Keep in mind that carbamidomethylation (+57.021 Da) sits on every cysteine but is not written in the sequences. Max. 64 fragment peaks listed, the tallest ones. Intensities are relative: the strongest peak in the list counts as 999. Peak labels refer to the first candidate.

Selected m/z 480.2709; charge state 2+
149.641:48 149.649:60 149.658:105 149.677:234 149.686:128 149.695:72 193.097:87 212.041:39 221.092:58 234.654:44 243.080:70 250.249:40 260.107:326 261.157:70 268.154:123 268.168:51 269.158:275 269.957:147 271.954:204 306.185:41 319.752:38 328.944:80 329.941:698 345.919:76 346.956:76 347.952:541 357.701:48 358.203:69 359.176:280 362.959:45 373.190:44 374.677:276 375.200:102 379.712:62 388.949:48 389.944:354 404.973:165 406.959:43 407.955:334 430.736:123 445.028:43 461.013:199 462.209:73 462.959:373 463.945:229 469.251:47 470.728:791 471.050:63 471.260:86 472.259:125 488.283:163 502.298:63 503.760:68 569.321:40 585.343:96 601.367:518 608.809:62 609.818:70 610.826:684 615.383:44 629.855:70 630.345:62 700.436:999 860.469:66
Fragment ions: y(2) +NK = 261.157; y(3) +N = 375.200; y(4) +I = 488.283; y(5) +I = 601.367; y(6) +V = 700.436; y(7) +C = 860.469; y(7) 2+ = 430.736; b(2) +VC = 260.107; b(3) +V = 359.176; b(4) +I = 472.259; b(5) +I = 585.343; internal-CVI = 373.190
Best candidate: VCVIINNK
Assignment confidence: very high
Elemental formula: C41H74N12O12S; Precursor mass error: +0.3 ppm; Share of listed intensity explained: 27%; Backbone bonds with an ion: 6 of 7; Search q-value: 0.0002; Measured neutral mass: 958.527 Da; Termini: one end was not made by the enzyme; Residues whose order the peaks leave open: N7-K8

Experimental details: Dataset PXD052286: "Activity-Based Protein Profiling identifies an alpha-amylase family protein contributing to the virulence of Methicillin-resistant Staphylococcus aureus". Sample organism: Staphylococcus aureus. The sample: strain: USA300 JE2; material: cells; medium: tryptic soy agar with 100 mM MgCl2; time: 24 h growth; extract: streptavidin enrichment of probe-labelled proteins. Proteolytic enzyme: trypsin. Acquisition: CID on LTQ Orbitrap.